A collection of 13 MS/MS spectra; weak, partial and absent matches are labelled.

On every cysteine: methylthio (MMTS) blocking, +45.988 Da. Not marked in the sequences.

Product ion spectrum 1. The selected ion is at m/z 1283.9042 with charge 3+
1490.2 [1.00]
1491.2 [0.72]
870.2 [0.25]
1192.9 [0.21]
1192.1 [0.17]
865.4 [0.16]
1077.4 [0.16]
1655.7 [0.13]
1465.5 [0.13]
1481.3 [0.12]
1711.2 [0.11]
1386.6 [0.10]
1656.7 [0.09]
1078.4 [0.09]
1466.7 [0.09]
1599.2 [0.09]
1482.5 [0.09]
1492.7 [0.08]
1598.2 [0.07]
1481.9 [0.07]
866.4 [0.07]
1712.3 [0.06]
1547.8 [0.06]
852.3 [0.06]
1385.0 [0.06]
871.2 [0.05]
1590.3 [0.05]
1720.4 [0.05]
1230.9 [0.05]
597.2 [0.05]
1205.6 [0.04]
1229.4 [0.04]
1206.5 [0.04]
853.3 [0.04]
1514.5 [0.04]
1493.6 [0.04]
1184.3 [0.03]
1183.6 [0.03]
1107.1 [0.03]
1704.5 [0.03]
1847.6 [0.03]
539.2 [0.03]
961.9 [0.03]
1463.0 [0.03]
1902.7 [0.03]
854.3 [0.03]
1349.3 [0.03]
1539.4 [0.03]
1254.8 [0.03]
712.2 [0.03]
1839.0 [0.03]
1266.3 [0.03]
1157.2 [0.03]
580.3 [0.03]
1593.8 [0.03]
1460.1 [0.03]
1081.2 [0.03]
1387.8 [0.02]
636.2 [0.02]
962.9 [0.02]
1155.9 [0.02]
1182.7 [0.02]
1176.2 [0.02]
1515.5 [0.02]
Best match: STN[+0.9840]HQDADPNAEGEAVREEGFQPYQPDVNSNYIR with an M+1 precursor
Chance of being right: 85%
Close rivals: STNHQ[+0.9840]DADPNAEGEAVREEGFQPYQPDVNSNYIR with an M+1 precursor 5%
Chemical formula: C162H238N48O62; Monoisotopic mass: 3847.6946 Da; Cleavages seen: 12 of 33
Labelled peaks for the first candidate: 539.2 [y9(2+)], 852.3 [b8-H2O], 853.3 [b8-H2O isotope], 865.4 [y7], 866.4 [y7 isotope], 870.2 [b8], 871.2 [b8 isotope], 961.9 [b18(2+)], 1077.4 [y9], 1078.4 [y9 isotope], 1081.2 [b10], 1155.9 [y19(2+)], 1192.9 [b22(2+)], 1205.6 [y10], 1206.5 [y10 isotope], 1349.3 [y23(2+)], 1386.6 [b25(2+)], 1465.5 [y12], 1481.3 [y26-H2O(2+)], 1490.2 [y26(2+)], 1492.7 [b27(2+)], 1547.8 [y27(2+)], 1593.8 [y13], 1599.2 [b29(2+)]

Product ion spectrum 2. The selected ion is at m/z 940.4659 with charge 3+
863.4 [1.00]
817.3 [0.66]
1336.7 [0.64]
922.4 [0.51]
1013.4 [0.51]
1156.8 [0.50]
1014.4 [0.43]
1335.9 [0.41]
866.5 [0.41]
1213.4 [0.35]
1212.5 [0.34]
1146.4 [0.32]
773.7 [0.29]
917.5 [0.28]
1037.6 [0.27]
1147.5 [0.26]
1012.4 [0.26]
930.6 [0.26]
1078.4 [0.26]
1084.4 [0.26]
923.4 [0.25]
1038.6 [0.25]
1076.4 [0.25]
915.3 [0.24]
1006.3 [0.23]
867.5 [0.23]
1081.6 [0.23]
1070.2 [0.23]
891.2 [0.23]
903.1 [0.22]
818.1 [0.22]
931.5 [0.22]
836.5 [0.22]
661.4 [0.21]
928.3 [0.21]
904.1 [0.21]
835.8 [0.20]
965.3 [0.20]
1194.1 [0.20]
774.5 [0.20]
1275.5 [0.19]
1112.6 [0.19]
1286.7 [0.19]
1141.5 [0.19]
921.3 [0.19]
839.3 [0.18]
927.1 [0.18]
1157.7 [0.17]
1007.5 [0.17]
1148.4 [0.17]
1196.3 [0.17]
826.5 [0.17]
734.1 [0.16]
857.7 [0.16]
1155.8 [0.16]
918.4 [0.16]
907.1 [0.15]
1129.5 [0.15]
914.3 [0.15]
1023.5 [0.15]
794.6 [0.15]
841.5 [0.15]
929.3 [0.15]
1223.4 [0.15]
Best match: LVPSNLSDSVEAPIFELDTETQDAVK with an M+2 precursor
Chance of being right: 25%
Close rivals: LVPSN[+0.9840]LSDSVEAPIFELDTETQDAVK with an M+1 precursor 20%; LVPSNLSDSVEAPIFELDTETQ[+0.9840]DAVK with an M+1 precursor 10%
Either deamidation, or the instrument picked a heavier isotope.
Labelled peaks for the first candidate: 661.4 [y6], 891.2 [y8], 1006.3 [y9], 1012.4 [b10], 1129.5 [b21(2+)], 1141.5 [b11], 1212.5 [b12], 1286.7 [b24(2+)], 1335.9 [b25(2+)]

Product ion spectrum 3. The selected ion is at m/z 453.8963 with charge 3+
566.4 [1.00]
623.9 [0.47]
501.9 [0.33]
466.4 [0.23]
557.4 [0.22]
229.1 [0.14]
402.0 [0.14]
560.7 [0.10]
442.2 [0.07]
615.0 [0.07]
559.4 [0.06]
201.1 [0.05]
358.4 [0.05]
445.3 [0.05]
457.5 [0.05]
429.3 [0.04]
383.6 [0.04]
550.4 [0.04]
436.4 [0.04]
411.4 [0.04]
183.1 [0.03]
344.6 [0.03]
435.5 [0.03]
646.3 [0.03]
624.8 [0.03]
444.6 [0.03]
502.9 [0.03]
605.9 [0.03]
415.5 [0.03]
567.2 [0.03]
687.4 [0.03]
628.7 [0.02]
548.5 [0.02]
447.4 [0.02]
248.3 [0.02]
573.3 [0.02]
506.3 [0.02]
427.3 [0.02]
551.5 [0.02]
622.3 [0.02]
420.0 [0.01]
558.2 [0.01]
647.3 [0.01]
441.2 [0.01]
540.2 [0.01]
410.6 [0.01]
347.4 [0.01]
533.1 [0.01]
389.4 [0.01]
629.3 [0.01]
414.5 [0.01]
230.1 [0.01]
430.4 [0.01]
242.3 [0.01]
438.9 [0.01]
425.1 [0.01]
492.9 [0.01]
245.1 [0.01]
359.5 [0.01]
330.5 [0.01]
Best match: LDEAEN[+0.9840]NALKGGK
Chance of being right: 60%
Close rivals: LDEAENN[+0.9840]ALKGGK 35%
Same sequence; the site is what is uncertain.
Labelled peaks for the first candidate: 229.1 [b2], 358.4 [b3], 359.5 [b3 isotope], 402.0 [y8(2+)], 429.3 [b4], 430.4 [b4 isotope], 466.4 [y9(2+)], 501.9 [y10(2+)], 550.4 [b10(2+)], 557.4 [y11-H2O(2+)], 566.4 [y11(2+)], 623.9 [y12(2+)], 687.4 [y7]

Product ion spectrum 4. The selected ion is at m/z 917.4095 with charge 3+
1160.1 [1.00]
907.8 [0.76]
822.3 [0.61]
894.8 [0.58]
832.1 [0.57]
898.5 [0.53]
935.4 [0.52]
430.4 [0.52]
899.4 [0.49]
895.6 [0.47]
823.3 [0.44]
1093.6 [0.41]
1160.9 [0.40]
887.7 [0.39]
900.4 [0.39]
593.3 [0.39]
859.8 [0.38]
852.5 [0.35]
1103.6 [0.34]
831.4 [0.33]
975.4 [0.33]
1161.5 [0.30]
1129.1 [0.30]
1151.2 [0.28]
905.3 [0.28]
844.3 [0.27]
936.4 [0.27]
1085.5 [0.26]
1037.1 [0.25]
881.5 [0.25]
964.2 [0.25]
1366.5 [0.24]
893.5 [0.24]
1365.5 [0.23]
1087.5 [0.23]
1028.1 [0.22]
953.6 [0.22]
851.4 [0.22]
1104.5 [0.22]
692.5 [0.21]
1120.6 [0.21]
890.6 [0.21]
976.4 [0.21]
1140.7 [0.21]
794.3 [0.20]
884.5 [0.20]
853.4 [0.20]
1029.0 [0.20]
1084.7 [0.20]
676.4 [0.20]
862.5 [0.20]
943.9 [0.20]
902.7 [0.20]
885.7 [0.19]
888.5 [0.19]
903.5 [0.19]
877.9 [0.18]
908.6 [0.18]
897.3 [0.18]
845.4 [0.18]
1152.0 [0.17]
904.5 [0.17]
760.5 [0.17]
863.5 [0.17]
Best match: CTQLALDALQCLGGNGYINDYPTGR with an M+2 precursor
Chance of being right: 75%
Close rivals: CTQLALDALQCLGGN[+0.9840]GYINDYPTGR with an M+1 precursor 10%; CTQ[+0.9840]LALDALQCLGGNGYINDYPTGR with an M+1 precursor 5%
Either deamidation, or the instrument picked a heavier isotope.
Labelled peaks for the first candidate: 430.4 [y4], 593.3 [y5], 676.4 [b6], 692.5 [y13(2+)], 822.3 [y7], 844.3 [b8-H2O], 887.7 [y16(2+)], 898.5 [b17-H2O(2+)], 907.8 [b17(2+)], 935.4 [y8], 936.4 [y8 isotope], 943.9 [y17(2+)], 964.2 [b18(2+)], 975.4 [b9], 976.4 [b9 isotope], 1028.1 [y19-H2O(2+)], 1037.1 [y19(2+)], 1084.7 [y20-H2O(2+)], 1085.5 [b10-H2O], 1093.6 [y20(2+)], 1103.6 [b10], 1104.5 [b10 isotope], 1129.1 [y21(2+)], 1151.2 [b21-H2O(2+)], 1160.1 [b21(2+)], 1365.5 [b12], 1366.5 [b12 isotope]

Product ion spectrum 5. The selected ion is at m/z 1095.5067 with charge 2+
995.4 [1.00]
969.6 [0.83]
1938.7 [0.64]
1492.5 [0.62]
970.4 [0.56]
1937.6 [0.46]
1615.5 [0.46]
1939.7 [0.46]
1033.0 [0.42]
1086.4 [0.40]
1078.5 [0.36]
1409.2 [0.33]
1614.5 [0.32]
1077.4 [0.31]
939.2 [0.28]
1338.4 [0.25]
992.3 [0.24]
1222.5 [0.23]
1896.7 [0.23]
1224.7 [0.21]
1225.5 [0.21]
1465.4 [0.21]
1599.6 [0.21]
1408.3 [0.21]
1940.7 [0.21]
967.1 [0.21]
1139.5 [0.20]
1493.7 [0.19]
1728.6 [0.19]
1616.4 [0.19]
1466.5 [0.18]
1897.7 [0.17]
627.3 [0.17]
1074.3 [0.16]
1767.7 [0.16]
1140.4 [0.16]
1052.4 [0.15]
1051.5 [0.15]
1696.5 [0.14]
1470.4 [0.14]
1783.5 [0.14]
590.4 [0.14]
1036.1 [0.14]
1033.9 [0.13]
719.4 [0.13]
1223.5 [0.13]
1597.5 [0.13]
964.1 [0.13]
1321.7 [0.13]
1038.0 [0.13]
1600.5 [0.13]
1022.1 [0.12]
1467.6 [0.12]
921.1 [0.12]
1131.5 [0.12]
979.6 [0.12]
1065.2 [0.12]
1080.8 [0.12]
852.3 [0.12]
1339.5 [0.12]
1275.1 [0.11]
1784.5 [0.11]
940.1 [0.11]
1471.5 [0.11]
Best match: NHPLLCGADN[+0.9840]EFIEALQMK
Chance of being right: 90%
Chemical formula: C94H148N24O30S3; Monoisotopic mass: 2188.9955 Da; Cleavages seen: 9 of 18; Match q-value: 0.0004
Labelled peaks: 590.4 [y5], 719.4 [y6], 852.3 [b8], 967.1 [b9], 969.6 [y17(2+)], 979.6 [y8], 1065.2 [b10-NH3], 1086.4 [precursor-H2O(2+)], 1338.4 [y11], 1339.5 [y11 isotope], 1409.2 [y12], 1597.5 [y14-H2O], 1615.5 [y14], 1616.4 [y14 isotope], 1728.6 [y15], 1767.7 [b16-NH3], 1938.7 [y17], 1939.7 [y17 isotope]

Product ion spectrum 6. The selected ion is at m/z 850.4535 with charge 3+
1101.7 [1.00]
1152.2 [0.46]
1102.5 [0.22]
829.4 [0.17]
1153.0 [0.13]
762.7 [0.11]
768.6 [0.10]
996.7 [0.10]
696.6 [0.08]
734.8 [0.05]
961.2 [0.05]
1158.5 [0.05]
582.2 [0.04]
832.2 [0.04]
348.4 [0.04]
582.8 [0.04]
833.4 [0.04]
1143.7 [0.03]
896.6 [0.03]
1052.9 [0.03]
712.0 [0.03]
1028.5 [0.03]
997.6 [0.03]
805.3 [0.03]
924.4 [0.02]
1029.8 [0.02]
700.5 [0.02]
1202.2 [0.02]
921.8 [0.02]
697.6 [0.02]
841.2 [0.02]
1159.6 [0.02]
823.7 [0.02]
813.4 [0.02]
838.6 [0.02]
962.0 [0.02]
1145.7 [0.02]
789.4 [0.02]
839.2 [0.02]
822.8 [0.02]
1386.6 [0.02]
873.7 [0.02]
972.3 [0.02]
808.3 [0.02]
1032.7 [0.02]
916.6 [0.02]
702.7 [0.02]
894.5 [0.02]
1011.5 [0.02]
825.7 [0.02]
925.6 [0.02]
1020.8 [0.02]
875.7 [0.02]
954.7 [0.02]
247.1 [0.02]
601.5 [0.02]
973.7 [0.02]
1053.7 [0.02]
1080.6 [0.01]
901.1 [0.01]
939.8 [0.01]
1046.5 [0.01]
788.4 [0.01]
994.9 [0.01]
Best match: M[+15.9949]VTPIAEETAVEIVSQIVNNILK and a sodium ion in place of a proton (+21.982 Da), position not fixed by the fragments
Chance of being right: 90%
Labelled peaks: 696.6 [y12(2+)], 700.5 [y6], 712.0 [b13(2+)], 813.4 [y7], 832.2 [y15(2+)], 896.6 [y16(2+)], 961.2 [y17(2+)], 996.7 [y18(2+)], 1028.5 [y9], 1052.9 [y19(2+)], 1101.7 [y20(2+)], 1145.7 [b21(2+)], 1152.2 [y21(2+)], 1158.5 [b11], 1159.6 [b11 isotope]

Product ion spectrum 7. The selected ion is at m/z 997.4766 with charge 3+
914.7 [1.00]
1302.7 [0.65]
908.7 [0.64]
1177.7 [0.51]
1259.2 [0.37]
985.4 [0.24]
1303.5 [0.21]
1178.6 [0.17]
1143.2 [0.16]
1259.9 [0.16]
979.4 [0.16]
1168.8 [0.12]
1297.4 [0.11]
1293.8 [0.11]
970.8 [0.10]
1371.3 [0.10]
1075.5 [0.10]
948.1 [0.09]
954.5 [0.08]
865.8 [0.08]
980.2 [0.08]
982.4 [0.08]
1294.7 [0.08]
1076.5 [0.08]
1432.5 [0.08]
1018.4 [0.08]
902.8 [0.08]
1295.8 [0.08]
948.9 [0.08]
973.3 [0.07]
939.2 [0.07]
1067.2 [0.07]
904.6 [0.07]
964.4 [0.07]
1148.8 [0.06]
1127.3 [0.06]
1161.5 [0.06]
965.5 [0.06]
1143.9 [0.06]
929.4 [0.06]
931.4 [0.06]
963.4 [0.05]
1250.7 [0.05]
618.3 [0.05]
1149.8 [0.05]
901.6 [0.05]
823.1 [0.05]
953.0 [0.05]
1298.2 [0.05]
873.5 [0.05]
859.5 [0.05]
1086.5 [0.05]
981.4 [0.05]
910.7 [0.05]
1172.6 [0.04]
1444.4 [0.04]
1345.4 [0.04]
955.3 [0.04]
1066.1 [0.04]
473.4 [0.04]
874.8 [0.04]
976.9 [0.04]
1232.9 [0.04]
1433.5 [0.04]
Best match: TFHSYGFDLNYVINSNEDKSNFHLK with an M+1 precursor
Chance of being right: 98%
Chemical formula: C136H193N35O42; Monoisotopic mass: 2988.4042 Da; Cleavages seen: 9 of 24; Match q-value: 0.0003
Labelled peaks: 473.4 [b4], 618.3 [b5-H2O], 823.1 [y14(2+)], 873.5 [y7], 904.6 [y15(2+)], 914.7 [y23(3+)], 1075.5 [y18(2+)], 1168.8 [y20-H2O(2+)], 1177.7 [y20(2+)], 1259.2 [y21(2+)], 1293.8 [y22-H2O(2+)], 1297.4 [b22(2+)], 1302.7 [y22(2+)], 1371.3 [y23(2+)]

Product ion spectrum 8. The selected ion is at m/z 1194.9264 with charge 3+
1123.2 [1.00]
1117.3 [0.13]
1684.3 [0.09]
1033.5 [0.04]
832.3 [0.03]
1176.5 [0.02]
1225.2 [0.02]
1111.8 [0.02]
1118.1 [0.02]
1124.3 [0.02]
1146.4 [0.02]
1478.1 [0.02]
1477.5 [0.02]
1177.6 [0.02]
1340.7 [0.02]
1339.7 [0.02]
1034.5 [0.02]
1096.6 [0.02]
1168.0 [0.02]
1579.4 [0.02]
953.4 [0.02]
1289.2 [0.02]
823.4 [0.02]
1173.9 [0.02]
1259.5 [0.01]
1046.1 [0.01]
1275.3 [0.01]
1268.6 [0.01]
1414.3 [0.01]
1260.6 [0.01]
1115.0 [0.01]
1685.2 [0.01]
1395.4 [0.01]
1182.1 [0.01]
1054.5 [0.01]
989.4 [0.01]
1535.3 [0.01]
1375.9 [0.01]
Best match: TIPN[+0.9840]SDQFTQAWTADFIKQEIISNGPVTATMR with an M+1 precursor
Chance of being right: 45%
Close rivals: TIPNSDQ[+0.9840]FTQAWTADFIKQEIISNGPVTATMR with an M+1 precursor 35%
Labelled peaks for the first candidate: 832.3 [y8], 1117.3 [y30-H2O(3+)], 1123.2 [y30(3+)], 1176.5 [a11], 1225.2 [y22(2+)], 1684.3 [y30(2+)]

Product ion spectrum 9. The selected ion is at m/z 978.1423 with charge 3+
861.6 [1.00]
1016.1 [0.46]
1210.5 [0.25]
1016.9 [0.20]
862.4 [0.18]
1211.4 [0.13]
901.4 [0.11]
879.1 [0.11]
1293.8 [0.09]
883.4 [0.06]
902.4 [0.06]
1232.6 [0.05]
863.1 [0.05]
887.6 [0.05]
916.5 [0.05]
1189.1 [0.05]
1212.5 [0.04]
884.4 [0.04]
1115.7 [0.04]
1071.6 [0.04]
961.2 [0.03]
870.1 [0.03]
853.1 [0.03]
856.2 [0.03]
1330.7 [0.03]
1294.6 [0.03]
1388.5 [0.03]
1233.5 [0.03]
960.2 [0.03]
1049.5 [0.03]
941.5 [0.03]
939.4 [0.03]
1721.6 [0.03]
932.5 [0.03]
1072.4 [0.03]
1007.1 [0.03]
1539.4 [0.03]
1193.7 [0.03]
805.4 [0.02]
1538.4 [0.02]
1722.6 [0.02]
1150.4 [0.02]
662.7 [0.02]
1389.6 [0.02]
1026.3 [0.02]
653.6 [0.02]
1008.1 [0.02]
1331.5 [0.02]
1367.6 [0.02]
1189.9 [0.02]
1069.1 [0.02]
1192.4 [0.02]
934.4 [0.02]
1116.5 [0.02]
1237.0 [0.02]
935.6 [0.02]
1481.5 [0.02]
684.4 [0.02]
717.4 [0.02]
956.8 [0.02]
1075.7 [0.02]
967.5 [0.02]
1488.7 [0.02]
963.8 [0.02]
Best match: SPSPVSFAQPPDPHVNQTIASYSTFEK with an M+1 precursor
Chance of being right: 90%
Chemical formula: C132H195N33O43; Monoisotopic mass: 2930.4087 Da; Cleavages seen: 8 of 26; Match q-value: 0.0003
Labelled peaks: 861.6 [y15(2+)], 883.4 [b9-H2O], 901.4 [b9], 902.4 [b9 isotope], 932.5 [y8], 1016.1 [y18(2+)], 1115.7 [y20(2+)], 1189.1 [y21(2+)], 1210.5 [b12], 1211.4 [b12 isotope], 1232.6 [y22(2+)], 1330.7 [y24(2+)], 1388.5 [y12], 1389.6 [y12 isotope]

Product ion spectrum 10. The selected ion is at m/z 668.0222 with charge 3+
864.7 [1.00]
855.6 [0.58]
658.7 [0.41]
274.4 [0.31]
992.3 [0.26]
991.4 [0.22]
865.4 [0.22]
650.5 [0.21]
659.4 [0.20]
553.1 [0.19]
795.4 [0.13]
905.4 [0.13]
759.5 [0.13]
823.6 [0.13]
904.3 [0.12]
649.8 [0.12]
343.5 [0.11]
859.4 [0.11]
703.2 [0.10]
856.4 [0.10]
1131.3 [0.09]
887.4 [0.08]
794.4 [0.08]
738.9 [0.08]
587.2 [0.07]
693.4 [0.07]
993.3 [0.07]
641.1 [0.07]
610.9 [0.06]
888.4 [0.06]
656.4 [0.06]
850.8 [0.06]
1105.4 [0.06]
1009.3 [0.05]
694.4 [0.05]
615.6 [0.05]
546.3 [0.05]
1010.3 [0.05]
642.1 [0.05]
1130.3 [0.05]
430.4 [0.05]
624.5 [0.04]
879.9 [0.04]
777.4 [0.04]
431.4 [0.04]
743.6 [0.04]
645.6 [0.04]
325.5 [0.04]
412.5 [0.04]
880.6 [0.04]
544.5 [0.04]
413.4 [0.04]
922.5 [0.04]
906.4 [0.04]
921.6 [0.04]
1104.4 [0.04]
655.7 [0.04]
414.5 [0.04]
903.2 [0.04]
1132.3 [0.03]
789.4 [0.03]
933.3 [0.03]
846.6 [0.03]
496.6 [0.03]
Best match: ELIKLDNIETEGKEDVR with an M+1 precursor
Chance of being right: 99%
Chemical formula: C85H145N23O32; Monoisotopic mass: 2000.0426 Da; Cleavages seen: 5 of 16; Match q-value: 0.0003
Labelled peaks: 274.4 [y2], 649.8 [b11(2+)], 703.2 [y6 or y12(2+)], 759.5 [y13(2+)], 823.6 [y14(2+)], 855.6 [b15-H2O(2+)], 864.7 [b15(2+)], 905.4 [b16-H2O(2+) or b16-NH3(2+)], 933.3 [y8]

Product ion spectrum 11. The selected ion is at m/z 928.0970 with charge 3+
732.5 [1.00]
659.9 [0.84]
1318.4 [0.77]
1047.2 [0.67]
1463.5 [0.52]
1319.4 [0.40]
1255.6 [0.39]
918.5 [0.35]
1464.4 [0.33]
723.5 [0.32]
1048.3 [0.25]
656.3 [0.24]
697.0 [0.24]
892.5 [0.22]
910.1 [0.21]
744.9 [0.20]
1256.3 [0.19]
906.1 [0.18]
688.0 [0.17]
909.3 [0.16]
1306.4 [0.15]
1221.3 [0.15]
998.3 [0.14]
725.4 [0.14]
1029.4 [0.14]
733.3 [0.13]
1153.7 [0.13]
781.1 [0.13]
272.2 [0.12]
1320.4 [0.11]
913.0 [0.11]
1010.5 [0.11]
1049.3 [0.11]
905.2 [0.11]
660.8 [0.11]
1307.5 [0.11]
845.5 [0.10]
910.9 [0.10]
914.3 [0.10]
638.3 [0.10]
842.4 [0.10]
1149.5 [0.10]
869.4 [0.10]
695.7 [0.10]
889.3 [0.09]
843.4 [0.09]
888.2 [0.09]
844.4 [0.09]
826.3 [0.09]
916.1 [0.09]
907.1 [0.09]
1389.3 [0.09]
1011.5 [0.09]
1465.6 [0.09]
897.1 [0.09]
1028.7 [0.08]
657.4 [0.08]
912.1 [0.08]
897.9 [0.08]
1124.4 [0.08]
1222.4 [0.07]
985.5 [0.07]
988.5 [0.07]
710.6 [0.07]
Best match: CPQTPRPTAPPTVAPPSCYPGSPDPR with an M+1 precursor
Chance of being right: 99%
Chemical formula: C119H185N33O36S4; Monoisotopic mass: 2780.2543 Da; Cleavages seen: 12 of 25; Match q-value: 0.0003
Labelled peaks: 659.9 [y12(2+)], 695.7 [y13(2+)], 697.0 [b13(2+)], 732.5 [b14(2+)], 744.9 [y14(2+)], 781.1 [b15(2+)], 826.3 [b7], 888.2 [y8], 892.5 [y17(2+)], 909.3 [b8-H2O], 998.3 [b9], 1028.7 [b19(2+)], 1124.4 [y10], 1149.5 [b22(2+)], 1153.7 [y22(2+)], 1221.3 [y11], 1222.4 [y11 isotope], 1255.6 [b24(2+)], 1318.4 [y12], 1319.4 [y12 isotope], 1463.5 [b14], 1464.4 [b14 isotope]

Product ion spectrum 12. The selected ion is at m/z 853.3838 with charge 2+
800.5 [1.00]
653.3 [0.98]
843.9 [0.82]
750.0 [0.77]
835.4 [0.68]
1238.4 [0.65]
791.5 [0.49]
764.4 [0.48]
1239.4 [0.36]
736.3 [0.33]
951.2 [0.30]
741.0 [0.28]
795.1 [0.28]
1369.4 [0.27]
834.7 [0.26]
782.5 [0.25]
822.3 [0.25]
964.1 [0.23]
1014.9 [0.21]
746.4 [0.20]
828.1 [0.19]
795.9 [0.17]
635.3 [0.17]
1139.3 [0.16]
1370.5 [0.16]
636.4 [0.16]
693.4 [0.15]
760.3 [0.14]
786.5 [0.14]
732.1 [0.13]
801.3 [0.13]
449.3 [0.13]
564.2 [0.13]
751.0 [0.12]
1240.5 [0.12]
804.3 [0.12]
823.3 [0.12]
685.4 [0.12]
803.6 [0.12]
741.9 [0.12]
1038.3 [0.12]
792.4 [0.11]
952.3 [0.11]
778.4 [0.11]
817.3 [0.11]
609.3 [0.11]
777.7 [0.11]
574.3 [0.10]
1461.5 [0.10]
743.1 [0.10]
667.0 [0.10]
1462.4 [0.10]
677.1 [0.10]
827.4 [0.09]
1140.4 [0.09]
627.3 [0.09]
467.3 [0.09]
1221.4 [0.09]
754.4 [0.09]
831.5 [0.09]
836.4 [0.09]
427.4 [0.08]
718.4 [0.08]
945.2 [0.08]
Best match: DKGKYTEESTVMETS with an M+1 precursor
Chance of being right: 99%
Chemical formula: C70H113N17O30S; Monoisotopic mass: 1703.7560 Da; Cleavages seen: 8 of 14; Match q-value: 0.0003
Labelled peaks: 564.2 [a5], 667.0 [y6], 800.5 [b14(2+)], 822.3 [b7], 823.3 [b7 isotope], 843.9 [precursor-H2O(2+)], 951.2 [b8], 952.3 [b8 isotope], 1038.3 [b9], 1139.3 [b10], 1140.4 [b10 isotope], 1221.4 [b11-NH3], 1238.4 [b11], 1239.4 [b11 isotope], 1369.4 [b12], 1370.5 [b12 isotope], 1461.5 [y13], 1462.4 [y13 isotope]

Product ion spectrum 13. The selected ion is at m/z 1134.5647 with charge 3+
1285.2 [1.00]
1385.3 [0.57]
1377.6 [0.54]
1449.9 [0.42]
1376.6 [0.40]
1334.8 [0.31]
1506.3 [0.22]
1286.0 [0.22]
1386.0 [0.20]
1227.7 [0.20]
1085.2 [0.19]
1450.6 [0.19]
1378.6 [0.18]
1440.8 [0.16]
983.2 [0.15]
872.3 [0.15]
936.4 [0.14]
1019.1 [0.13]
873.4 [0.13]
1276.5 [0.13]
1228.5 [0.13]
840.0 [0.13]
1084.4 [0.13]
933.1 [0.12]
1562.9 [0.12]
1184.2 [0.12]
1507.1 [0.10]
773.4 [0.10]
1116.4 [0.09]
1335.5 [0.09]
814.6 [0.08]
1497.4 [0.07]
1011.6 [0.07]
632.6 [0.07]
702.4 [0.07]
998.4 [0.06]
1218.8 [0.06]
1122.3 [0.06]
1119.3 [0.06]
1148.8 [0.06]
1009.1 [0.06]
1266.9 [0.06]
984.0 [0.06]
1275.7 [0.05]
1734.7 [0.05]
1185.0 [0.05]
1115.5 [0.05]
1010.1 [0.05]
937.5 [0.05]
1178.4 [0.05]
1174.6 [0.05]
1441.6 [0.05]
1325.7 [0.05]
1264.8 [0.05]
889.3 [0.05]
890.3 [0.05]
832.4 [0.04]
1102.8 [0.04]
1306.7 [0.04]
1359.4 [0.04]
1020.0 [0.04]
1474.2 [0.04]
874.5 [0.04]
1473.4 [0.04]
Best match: LYLLETVDSAQMATSVNNSVNTIYASQPDKK with an M+1 precursor
Chance of being right: 99%
Chemical formula: C147H238N38O52S; Monoisotopic mass: 3399.6868 Da; Cleavages seen: 19 of 30; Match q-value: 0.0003
Labelled peaks: 702.4 [y6], 773.4 [y7], 814.6 [b7-H2O], 832.4 [b7], 840.0 [y15(2+)], 889.3 [y16(2+)], 933.1 [y17(2+)], 936.4 [y8], 937.5 [y8 isotope], 983.2 [y18(2+)], 1019.1 [y19(2+)], 1084.4 [y20(2+)], 1148.8 [y21(2+)], 1184.2 [y22(2+)], 1227.7 [y23(2+)], 1264.8 [y11], 1285.2 [y24(2+)], 1325.7 [y25-H2O(2+)], 1334.8 [y25(2+)], 1385.3 [y26(2+)], 1440.8 [y27-H2O(2+)], 1449.9 [y27(2+)], 1450.6 [y13], 1506.3 [y28(2+) or b28(2+)], 1562.9 [y29(2+)]

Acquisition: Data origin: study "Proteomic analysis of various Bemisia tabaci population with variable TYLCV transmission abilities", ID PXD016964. Species of origin: Bemisia tabaci. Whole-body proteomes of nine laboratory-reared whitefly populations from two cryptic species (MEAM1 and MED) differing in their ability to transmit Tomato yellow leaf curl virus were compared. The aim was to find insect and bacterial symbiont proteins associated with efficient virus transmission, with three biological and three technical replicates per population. Adults ground in liquid nitrogen, TCA-acetone precipitation, urea solubilisation, DTT reduction, MMTS blocking, trypsin digestion, SPE desalting; nanoLC C18 on LTQ Orbitrap Velos, top-10 DDA, triplicate injections with blanks. Experimental condition: material: whole adult insects; medium: cotton seedlings. Enzyme used for proteolysis: trypsin. MS/MS acquired on LTQ Orbitrap Velos. Low-resolution MS/MS; allow 0.5 m/z on fragment masses.